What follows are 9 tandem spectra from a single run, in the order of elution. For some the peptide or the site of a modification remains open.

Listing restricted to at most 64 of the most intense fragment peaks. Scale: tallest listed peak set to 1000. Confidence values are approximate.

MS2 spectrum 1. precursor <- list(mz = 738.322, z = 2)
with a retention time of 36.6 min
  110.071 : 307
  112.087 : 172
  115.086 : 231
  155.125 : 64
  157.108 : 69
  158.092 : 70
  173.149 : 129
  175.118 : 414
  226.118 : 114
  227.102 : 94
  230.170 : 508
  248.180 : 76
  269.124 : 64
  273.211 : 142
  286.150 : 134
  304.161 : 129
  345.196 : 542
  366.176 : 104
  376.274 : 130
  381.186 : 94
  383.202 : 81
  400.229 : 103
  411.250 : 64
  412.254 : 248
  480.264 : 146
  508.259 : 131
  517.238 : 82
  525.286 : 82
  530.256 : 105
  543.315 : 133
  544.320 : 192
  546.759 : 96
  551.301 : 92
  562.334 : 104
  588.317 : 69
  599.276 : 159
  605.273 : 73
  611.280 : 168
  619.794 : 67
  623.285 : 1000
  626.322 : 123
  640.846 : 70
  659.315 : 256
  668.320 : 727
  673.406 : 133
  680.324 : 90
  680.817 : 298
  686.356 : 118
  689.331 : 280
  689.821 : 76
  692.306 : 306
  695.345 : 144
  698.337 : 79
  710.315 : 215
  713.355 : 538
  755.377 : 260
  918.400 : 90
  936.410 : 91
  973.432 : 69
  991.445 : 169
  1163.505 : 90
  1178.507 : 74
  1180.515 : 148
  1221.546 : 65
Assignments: y1 +R at 175.12; y2 +E at 304.16; y5 +PER at 686.36; b1 +[TMT6plex]-D at 345.20; b2 +Y at 508.26; b3 +D at 623.29; y1-H2O at 157.11; y1-NH3 at 158.09; y2-H2O at 286.15; y6-H3PO4 at 755.38; y8-H3PO4^2 at 517.24; b3-H2O at 605.27; b4-H3PO4 at 692.31; b6-H3PO4 at 918.40; a2 at 480.26; p-H3PO4^2 at 689.33; internal-PER at 383.20; imm. R-NH3 at 112.09; whole tag at 230.17
Candidate: [TMT6plex]-DYDS[Phospho]PERER
ID confidence: 99%
Molecular formula: C55[13C]4H92N16[15N]O25P | Monoisotopic mass: 1474.6292 Da | Share of listed intensity explained: 41% | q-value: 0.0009 | Species: Homo sapiens | Residues the ladder does not order: P5-R7

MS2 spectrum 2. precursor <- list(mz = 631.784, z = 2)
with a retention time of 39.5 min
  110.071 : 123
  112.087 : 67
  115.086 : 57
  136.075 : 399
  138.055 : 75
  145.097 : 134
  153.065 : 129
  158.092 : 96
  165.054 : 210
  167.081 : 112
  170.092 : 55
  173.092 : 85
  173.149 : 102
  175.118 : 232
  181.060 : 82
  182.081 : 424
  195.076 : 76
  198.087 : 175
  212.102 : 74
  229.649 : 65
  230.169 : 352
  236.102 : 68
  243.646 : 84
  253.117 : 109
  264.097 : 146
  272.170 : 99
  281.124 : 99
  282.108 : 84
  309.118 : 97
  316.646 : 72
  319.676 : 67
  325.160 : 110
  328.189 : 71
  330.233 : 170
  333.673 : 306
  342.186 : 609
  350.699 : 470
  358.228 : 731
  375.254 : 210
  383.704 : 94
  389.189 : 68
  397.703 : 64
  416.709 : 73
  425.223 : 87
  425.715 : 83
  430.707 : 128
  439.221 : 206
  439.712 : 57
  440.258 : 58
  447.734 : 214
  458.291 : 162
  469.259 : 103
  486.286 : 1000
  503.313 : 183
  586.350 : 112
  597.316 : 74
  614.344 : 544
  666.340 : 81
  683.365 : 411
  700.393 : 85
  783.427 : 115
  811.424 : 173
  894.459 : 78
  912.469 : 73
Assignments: y1 +Y at 182.08; y2 +A at 253.12; b1 +[TMT6plex]-Q at 358.23; b2 +Q at 486.29; b3 +Q at 614.34; b2-NH3 at 469.26; b3-NH3 at 597.32; b4-H3PO4 at 683.37; b5-H3PO4 at 811.42; b6-H3PO4 at 912.47; a1 at 330.23; a2 at 458.29; a3 at 586.35; internal-TA-CO at 145.10; internal-TA at 173.09; imm. Y at 136.08; whole tag at 230.17
Candidate: [TMT6plex]-QQQS[Phospho]QTAY
ID confidence: 98%
Molecular formula: C47[13C]4H81N13[15N]O21P | Monoisotopic mass: 1261.5543 Da | Share of listed intensity explained: 46% | Residues the ladder does not order: S4-T6

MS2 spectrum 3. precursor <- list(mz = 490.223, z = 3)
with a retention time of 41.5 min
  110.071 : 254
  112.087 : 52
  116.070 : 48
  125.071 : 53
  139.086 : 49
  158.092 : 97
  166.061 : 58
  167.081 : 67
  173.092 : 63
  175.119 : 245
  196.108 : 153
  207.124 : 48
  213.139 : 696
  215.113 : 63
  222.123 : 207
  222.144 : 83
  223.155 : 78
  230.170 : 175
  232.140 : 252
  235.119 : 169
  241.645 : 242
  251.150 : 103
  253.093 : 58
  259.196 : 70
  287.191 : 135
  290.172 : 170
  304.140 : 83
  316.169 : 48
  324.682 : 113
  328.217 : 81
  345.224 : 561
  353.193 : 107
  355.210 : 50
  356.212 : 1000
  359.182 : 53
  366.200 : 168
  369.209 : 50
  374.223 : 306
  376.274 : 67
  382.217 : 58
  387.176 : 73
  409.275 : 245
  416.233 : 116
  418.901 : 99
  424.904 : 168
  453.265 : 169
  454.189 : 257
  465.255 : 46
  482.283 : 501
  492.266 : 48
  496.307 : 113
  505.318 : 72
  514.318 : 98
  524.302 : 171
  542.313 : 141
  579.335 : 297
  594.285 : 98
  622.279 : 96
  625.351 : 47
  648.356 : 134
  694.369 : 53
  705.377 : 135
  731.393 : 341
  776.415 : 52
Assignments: y1 +R at 175.12; y2 +G at 232.14; y3 +L at 345.22; y4 +H at 482.28; y4^2 at 241.65; y5 +P at 579.34; y5^2 at 290.17; b1 +[TMT6plex]-G at 287.19; b2 +S[Phospho] at 454.19; b4 +PA at 622.28; y1-NH3 at 158.09; y2-NH3 at 215.11; y4-NH3 at 465.26; y6-H3PO4 at 648.36; y6-H3PO4^2 at 324.68; b2-H3PO4 at 356.21; b3-H3PO4 at 453.27; b4-H3PO4 at 524.30; b5-H3PO4 at 625.35; a1 at 259.20; a4 at 594.29; internal-AT at 173.09; internal-PH-CO at 207.12; internal-HL-CO at 223.16; internal-PH at 235.12; internal-HL at 251.15; imm. H at 110.07; imm. R-NH3 at 112.09; whole tag at 230.17
Candidate: [TMT6plex]-GS[Phospho]PATS[Phospho]PHLGR
ID confidence: 98%
Molecular formula: C53[13C]4H96N17[15N]O23P2 | Monoisotopic mass: 1467.6475 Da | Share of listed intensity explained: 57% | Species: Homo sapiens | Residues the ladder does not order: P3-A4, T5-S6

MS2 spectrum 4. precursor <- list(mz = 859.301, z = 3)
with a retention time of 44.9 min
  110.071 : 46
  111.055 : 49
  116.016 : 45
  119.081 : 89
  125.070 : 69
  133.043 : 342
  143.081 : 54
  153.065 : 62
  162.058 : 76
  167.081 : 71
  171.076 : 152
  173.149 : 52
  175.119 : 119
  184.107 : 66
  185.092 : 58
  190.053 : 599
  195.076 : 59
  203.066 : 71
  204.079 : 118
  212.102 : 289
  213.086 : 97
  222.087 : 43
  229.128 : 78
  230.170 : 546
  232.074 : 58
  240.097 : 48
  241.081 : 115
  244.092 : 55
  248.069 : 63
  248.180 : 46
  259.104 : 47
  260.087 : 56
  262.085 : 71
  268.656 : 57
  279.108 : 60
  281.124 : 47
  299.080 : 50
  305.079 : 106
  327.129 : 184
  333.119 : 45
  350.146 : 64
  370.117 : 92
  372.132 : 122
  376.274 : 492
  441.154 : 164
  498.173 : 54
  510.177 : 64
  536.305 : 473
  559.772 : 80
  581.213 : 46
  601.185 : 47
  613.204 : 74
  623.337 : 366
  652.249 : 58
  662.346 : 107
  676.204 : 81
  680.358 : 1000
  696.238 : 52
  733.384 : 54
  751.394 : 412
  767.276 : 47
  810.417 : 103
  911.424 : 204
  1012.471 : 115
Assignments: y1 +K[TMT6plex] at 376.27; y2 +C[Carbamidomethyl] at 536.31; y2^2 at 268.66; y3 +S at 623.34; y4 +G at 680.36; y5 +A at 751.39; y6 +C[Carbamidomethyl] at 911.42; y7 +T at 1012.47; b1 +[Acetyl]-M[Oxidation] at 190.05; b2 +D at 305.08; b5 +PNC[Carbamidomethyl] at 676.20; y4-H2O at 662.35; y5-H2O at 733.38; b2-CH4SO at 241.08; a1 at 162.06; internal-AA at 143.08; internal-PN-CO at 184.11; internal-DP-CO at 185.09; internal-DS at 203.07; internal-C[Carbamidomethyl]A-CO at 204.08; internal-PN at 212.10; internal-DP at 213.09; internal-C[Carbamidomethyl]A at 232.07; internal-AGD at 244.09; internal-SC[Carbamidomethyl] at 248.07; internal-GDS at 260.09; internal-C[Carbamidomethyl]T at 262.09; internal-DPN at 327.13; internal-TC[Carbamidomethyl]A at 333.12; internal-PNC[Carbamidomethyl] at 372.13; imm. C(cam) at 133.04; whole tag at 230.17
Candidate: [Acetyl]-M[Oxidation]DPNC[Carbamidomethyl]S[Phospho]C[Carbamidomethyl]AAGDSC[Carbamidomethyl]TC[Carbamidomethyl]AGSC[Carbamidomethyl]K[TMT6plex]
ID confidence: 55%
Other possibilities: [Acetyl]-M[Oxidation]DPNC[Carbamidomethyl]SC[Carbamidomethyl]AAGDS[Phospho]C[Carbamidomethyl]TC[Carbamidomethyl]AGSC[Carbamidomethyl]K[TMT6plex] (40%)
Localization is not certain.
Species: Homo sapiens

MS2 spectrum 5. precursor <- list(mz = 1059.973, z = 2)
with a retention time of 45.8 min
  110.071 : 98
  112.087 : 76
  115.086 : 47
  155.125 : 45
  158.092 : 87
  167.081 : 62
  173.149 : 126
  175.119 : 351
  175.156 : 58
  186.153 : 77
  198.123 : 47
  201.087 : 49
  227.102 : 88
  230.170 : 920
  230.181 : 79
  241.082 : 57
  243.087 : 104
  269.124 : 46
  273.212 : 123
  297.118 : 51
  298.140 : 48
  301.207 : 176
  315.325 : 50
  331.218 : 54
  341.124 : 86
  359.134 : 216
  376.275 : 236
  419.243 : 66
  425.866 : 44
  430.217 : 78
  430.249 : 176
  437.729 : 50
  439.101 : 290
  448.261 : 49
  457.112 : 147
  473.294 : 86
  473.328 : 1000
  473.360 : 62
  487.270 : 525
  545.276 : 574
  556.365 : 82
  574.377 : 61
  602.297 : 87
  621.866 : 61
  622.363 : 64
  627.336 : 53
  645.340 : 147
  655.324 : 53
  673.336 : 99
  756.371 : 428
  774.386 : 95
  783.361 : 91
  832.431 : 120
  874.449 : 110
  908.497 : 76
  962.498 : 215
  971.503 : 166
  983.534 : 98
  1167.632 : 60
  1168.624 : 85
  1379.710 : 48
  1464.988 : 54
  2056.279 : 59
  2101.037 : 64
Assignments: y1 +K[TMT6plex] at 376.28; y2 +P at 473.33; y3 +T at 574.38; b1 +[TMT6plex]-A at 301.21; b2 +E at 430.25; b3 +D at 545.28; b4 +G at 602.30; b5 +A at 673.34; y3-H2O at 556.37; y7-H2O at 983.53; b5-H2O at 655.32; b6-H3PO4 at 756.37; a1 at 273.21; a5 at 645.34; whole tag at 230.17
Candidate: [TMT6plex]-AEDGAT[Phospho]PS[Phospho]PSNETPK[TMT6plex]
ID confidence: 35%
Other possibilities: [TMT6plex]-AEDGAT[Phospho]PSPS[Phospho]NETPK[TMT6plex] (30%); [TMT6plex]-AEDGAT[Phospho]PSPSNET[Phospho]PK[TMT6plex] (15%); [TMT6plex]-AEDGATPS[Phospho]PS[Phospho]NETPK[TMT6plex] (10%)
Localization is not certain.
Species: Homo sapiens

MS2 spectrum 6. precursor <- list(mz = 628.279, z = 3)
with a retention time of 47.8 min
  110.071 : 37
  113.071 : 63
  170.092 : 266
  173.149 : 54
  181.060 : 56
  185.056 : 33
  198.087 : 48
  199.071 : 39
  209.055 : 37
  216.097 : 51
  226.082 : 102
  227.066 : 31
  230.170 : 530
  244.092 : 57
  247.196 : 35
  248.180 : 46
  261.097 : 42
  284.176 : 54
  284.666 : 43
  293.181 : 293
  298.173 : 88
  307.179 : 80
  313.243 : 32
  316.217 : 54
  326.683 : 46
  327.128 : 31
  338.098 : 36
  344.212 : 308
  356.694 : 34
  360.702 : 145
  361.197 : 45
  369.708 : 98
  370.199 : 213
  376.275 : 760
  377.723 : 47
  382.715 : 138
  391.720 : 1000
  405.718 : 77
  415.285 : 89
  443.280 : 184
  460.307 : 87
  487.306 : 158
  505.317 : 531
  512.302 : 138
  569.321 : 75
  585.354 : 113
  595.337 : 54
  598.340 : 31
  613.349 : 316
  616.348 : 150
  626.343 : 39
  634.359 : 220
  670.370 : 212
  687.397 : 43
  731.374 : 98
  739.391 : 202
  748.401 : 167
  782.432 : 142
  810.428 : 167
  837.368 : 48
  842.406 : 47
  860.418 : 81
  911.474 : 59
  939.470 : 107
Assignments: y1 +K[TMT6plex] at 376.28; y2 +E at 505.32; y3 +E at 634.36; y4 +N at 748.40; b1 +[TMT6plex]-N at 344.21; b2 +V at 443.28; y2-H2O at 487.31; y3-H2O at 616.35; y4-NH3 at 731.37; y5-NH3 at 860.42; b3-H3PO4 at 512.30; b4-H3PO4 at 613.35; b5-H3PO4 at 670.37; b6-H3PO4 at 837.37; a1 at 316.22; a2 at 415.29; internal-EN-CO at 216.10; internal-EN-H2O at 226.08; internal-EN at 244.09; whole tag at 230.17
Candidate: [TMT6plex]-NVS[Phospho]TGS[Phospho]AENEEK[TMT6plex]
ID confidence: 90%
Other possibilities: [TMT6plex]-NVST[Phospho]GS[Phospho]AENEEK[TMT6plex] (5%)
Localization is not certain.
Molecular formula: C65[13C]8H123N17[15N]2O34P2 | Monoisotopic mass: 1881.8164 Da | Share of listed intensity explained: 49% | Species: Homo sapiens | Residues the ladder does not order: S3-E8

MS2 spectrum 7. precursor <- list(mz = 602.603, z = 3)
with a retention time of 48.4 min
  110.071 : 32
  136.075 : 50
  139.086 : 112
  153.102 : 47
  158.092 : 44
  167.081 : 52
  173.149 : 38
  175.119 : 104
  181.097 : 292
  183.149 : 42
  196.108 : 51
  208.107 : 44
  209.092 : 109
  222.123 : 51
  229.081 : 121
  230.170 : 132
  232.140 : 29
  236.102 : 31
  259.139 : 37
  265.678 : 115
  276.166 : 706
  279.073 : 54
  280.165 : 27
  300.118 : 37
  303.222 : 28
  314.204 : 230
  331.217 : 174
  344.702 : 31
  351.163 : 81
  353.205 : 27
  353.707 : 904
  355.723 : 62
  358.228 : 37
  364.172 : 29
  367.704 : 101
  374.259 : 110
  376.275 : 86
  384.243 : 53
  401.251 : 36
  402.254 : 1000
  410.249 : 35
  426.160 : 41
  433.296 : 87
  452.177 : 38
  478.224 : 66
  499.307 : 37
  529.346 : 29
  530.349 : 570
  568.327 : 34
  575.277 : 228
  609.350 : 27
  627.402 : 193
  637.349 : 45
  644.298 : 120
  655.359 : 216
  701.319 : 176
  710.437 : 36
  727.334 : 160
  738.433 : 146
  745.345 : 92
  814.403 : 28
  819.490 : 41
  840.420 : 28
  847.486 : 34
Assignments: y1 +R at 175.12; y2 +T at 276.17; y4 +SD at 478.22; y5 +P at 575.28; b1 +[TMT6plex]-T at 331.22; b2 +A at 402.25; b3 +P at 499.31; y1-NH3 at 158.09; y2-NH3 at 259.14; y6-H3PO4 at 644.30; y7-H3PO4 at 745.35; b2-H2O at 384.24; b4-H2O at 568.33; b5-H3PO4 at 655.36; a1 at 303.22; a2 at 374.26; internal-PSD at 300.12; whole tag at 230.17
Candidate: [TMT6plex]-TAPSS[Phospho]PLTS[Phospho]PSDTR
ID confidence: 70%
Other possibilities: [TMT6plex]-TAPS[Phospho]SPLTS[Phospho]PSDTR (25%)
Localization is not certain.
Species: Homo sapiens

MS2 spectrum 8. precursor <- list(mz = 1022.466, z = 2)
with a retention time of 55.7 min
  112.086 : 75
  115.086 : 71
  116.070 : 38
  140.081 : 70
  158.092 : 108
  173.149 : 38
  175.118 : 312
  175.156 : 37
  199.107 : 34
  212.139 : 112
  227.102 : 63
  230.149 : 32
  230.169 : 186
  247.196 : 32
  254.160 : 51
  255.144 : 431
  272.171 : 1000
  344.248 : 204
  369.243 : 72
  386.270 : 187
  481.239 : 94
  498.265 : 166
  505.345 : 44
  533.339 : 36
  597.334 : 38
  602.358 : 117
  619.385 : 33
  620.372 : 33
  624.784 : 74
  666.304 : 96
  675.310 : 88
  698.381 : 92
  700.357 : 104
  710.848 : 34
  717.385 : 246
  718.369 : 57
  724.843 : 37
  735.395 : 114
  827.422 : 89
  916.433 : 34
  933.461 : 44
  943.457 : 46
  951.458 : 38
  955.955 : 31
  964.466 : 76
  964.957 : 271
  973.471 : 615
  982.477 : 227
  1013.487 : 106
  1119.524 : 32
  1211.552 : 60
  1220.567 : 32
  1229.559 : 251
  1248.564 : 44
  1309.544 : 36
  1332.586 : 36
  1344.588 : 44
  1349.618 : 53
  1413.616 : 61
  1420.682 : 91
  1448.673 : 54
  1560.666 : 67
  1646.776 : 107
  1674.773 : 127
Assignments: y1 +R at 175.12; y2 +P at 272.17; y4 +PE at 498.27; y5 +V at 597.33; y6 +T at 698.38; y7 +E at 827.42; y9 +GE at 1013.49; b1 +[TMT6plex]-R at 386.27; b2 +F at 533.34; b3 +S at 620.37; b4 +D at 735.40; y1-NH3 at 158.09; y2-H2O at 254.16; y2-NH3 at 255.14; y4-NH3 at 481.24; y11-H3PO4 at 1211.55; y13-H3PO4 at 1413.62; y14-H3PO4 at 1560.67; b3-H2O at 602.36; b4-H2O at 717.39; b4-NH3 at 718.37; b6-H3PO4 at 933.46; b8-H3PO4 at 1119.52; b9-H3PO4 at 1248.56; b9-H3PO4^2 at 624.78; b10-H3PO4 at 1349.62; b10-H3PO4^2 at 675.31; b11-H3PO4 at 1448.67; b11-H3PO4^2 at 724.84; b13-H3PO4 at 1674.77; a2 at 505.35; p-H3PO4^2 at 973.47; internal-PE-CO at 199.11; internal-PE at 227.10; imm. R-NH3 at 112.09; whole tag at 230.17
Candidate: [TMT6plex]-RFSDS[Phospho]EGEETVPEPR
ID confidence: 65%
Other possibilities: [TMT6plex]-RFS[Phospho]DSEGEETVPEPR (30%)
Localization is not certain.
Species: Homo sapiens

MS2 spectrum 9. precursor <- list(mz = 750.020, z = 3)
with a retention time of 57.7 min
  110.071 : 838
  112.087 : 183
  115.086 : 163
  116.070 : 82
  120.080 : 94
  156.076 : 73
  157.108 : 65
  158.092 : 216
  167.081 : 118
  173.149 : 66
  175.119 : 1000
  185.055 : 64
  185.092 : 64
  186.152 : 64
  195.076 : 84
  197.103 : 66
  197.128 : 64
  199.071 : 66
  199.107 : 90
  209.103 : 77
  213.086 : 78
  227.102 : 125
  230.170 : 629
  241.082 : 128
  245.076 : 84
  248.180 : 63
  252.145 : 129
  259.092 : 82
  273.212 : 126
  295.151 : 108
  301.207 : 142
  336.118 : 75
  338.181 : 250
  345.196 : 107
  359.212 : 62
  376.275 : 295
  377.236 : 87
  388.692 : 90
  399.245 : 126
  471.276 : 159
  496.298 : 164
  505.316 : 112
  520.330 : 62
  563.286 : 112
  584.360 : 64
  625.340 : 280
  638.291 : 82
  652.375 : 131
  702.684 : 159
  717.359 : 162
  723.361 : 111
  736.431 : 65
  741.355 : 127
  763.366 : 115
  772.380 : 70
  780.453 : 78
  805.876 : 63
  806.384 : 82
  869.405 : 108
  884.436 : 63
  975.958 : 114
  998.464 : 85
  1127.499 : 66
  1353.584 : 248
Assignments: y1 +R at 175.12; y4 +LAH at 496.30; y5 +E at 625.34; y7 +ED at 869.41; y8 +E at 998.46; y9 +E at 1127.50; y11 +PE at 1353.58; b1 +[TMT6plex]-A at 301.21; y1-H2O at 157.11; y1-NH3 at 158.09; y2-NH3 at 295.15; b3-H3PO4 at 471.28; b4-H3PO4 at 584.36; b6-H3PO4^2 at 399.25; b12-H3PO4^2 at 763.37; b14-H3PO4^2 at 884.44; a1 at 273.21; p-H3PO4^3 at 717.36; internal-PE-CO at 199.11; internal-AH at 209.10; internal-PE at 227.10; internal-EE-H2O at 241.08; internal-ED at 245.08; internal-EE at 259.09; imm. H at 110.07; imm. R-NH3 at 112.09; whole tag at 230.17
Candidate: [TMT6plex]-ATS[Phospho]LGRPEEEEDELAHR
ID confidence: 65%
Other possibilities: [TMT6plex]-AT[Phospho]SLGRPEEEEDELAHR (35%)
Localization is not certain.
Species: Homo sapiens

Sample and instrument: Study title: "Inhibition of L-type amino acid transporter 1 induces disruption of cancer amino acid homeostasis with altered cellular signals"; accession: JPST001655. Sample species: Homo sapiens. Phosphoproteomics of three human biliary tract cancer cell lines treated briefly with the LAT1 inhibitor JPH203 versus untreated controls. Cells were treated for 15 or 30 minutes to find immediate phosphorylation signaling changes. Conditions of this sample: material: biliary tract cancer cells; strain: KKU-100; time: 15 min; extract: Fe(III)-IMAC phosphopeptide enrichment. enzyme=trypsin. Instrument: Q Exactive.